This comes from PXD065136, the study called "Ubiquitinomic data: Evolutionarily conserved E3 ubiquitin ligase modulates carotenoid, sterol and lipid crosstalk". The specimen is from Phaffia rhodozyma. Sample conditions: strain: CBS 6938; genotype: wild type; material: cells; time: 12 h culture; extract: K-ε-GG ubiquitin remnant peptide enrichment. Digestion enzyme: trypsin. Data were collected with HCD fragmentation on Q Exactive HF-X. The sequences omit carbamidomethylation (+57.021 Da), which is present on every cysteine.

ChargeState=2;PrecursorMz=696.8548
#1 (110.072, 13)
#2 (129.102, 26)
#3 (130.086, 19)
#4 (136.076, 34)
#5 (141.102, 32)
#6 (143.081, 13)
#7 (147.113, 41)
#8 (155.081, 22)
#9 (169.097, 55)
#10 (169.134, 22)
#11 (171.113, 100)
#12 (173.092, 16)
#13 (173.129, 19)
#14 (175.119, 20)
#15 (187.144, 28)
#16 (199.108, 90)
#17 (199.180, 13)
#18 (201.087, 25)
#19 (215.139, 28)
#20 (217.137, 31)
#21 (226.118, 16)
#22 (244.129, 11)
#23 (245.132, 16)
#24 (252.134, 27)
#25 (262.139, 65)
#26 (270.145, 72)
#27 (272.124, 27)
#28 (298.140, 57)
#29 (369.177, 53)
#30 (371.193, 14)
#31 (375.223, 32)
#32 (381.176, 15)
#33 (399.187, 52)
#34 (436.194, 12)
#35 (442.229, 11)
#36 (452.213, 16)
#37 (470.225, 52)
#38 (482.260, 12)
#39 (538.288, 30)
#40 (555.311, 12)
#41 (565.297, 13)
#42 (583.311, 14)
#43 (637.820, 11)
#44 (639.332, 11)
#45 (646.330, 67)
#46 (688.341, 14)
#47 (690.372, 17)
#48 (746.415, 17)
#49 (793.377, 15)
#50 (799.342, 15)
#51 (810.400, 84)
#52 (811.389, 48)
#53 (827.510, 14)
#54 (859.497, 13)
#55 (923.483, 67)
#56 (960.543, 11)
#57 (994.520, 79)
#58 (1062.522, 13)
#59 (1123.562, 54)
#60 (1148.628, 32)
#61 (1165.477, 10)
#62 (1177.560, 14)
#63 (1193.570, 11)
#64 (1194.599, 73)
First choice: TPAEAINGTYIDK, high, 99%
Molecular formula: C61H97N15O22
Calculated monoisotopic mass: 1391.6933 Da
Error: +1.3 ppm
Cleavages seen: 11 of 12
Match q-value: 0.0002
From protein: 40s ribosomal protein s11 (A0A0F7SWC9)
Precursor neutral mass: 1391.695 Da
Order not fixed by the main ion series: N7-G8
Assigned peaks: 129.102 = y1-18 | 130.086 = y1-17 | 136.076 = imm Y | 141.102 = PA-28 internal | 147.113 = y1 | 169.097 = PA internal | 171.113 = a2 | 173.092 = AE-28 internal | 199.108 = b2 | 201.087 = AE internal | 244.129 = y2-18 | 252.134 = b3-18 | 262.139 = y2 | 270.145 = b3 | 272.124 = AEA internal | 298.140 = PAE internal | 369.177 = PAEA internal | 371.193 = a4 | 375.223 = y3 | 381.176 = b4-18 | 399.187 = b4 | 442.229 = a5 | 452.213 = b5-18 | 470.225 = b5 | 482.260 = PAEAI internal | 538.288 = y4 | 555.311 = a6 | 565.297 = b6-18 | 583.311 = b6 | 637.820 = y12-17^2 | 639.332 = y5 | 646.330 = y12^2 | 688.341 = precursor-17^2 | 793.377 = y7-17 | 810.400 = y7 | 923.483 = y8 | 994.520 = y9 | 1123.562 = y10 | 1194.599 = y11